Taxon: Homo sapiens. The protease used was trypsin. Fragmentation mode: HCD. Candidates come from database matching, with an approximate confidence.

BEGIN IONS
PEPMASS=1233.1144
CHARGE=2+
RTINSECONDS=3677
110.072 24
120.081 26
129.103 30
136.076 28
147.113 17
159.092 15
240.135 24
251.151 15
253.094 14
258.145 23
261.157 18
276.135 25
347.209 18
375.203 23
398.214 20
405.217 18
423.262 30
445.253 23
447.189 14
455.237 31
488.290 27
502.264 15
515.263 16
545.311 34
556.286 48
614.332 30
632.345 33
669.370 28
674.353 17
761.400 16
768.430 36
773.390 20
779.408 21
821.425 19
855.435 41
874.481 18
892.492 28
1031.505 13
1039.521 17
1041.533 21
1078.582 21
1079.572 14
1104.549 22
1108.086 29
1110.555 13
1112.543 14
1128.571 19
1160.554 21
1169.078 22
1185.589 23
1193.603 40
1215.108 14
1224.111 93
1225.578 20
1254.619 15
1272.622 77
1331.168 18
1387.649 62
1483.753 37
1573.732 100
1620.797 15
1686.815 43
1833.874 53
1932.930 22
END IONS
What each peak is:
- imm(H), 110.072
- imm(F), 120.081
- y(1)-H2O+, 129.103
- y(1)+, 147.113
- imm(W), 159.092
- b(2)-H2O+, 240.135
- b(2)+, 258.145
- y(2)+, 261.157
- FGA internal, 276.135
- FGAV internal, 375.203
- y(3)+, 398.214
- b(3)+, 405.217
- y(4)+, 455.237
- b(5)-H2O+, 515.263
- y(5)+, 556.286
- b(6)-H2O+, 614.332
- b(6)+, 632.345
- y(6)+, 669.370
- b(7)-H2O+, 761.400
- b(7)+, 779.408
- y(8)+, 855.435
- b(8)-H2O+, 874.481
- b(8)+, 892.492
- y(10)+, 1041.533
- b(9)+, 1078.582
- y(21)++, 1104.549
- y(11)-H2O+, 1110.555
- y(11)+, 1128.571
- y(12)+, 1185.589
- b(10)+, 1193.603
- prec-H2O++, 1224.111
- y(13)-H2O+, 1254.619
- y(13)+, 1272.622
- y(14)+, 1387.649
- y(15)+, 1573.732
- y(16)+, 1686.815
- y(17)+, 1833.874
- y(18)+, 1932.930
Best candidate: EKFGAVFLWDSGSSVGEITGHNK (firm)
PTMs: none
Formula: C111H165N29O35
Calculated monoisotopic mass: 2464.2023 Da
Mass error: +4.8 ppm
Intensity explained: 69%
Backbone bonds with an ion: 18 of 22
Protein match: WD repeat-containing protein 1 (WDR1, O75083)
Protein positions: 125-147
Organism: Homo sapiens
Order not fixed by the main ion series: E1-K2, G4-A5, S14-V15, G16-E17